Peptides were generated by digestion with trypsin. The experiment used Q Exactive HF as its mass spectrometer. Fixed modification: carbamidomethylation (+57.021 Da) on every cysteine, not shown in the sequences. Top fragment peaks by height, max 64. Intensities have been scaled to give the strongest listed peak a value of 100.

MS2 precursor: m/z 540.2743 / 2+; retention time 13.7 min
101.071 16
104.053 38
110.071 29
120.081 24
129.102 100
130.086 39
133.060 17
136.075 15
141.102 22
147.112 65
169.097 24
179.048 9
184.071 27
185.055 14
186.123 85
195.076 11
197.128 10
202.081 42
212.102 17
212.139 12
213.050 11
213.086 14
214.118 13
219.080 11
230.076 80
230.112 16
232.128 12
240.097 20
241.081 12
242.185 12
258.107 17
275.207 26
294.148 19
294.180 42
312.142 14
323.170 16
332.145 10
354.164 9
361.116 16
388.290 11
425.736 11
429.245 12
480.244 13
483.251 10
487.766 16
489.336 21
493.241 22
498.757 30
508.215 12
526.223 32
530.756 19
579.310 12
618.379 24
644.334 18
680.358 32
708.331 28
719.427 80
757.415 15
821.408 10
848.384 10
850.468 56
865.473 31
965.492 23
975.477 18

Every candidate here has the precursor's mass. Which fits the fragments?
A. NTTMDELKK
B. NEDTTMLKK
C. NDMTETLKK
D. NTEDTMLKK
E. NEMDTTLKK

Best fit: C

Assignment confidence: confident, 99%
Matched peaks:
mz,ion
104.053,immonium M
129.102,y1-H2O
130.086,y1-NH3
147.112,y1
202.081,a2
213.050,b2-NH3
230.076,b2
275.207,y2
332.145,int. TET
361.116,b3
388.290,y3
425.736,y7^2
483.251,y8^2
489.336,y4
618.379,y5
719.427,y6
850.468,y7
965.492,y8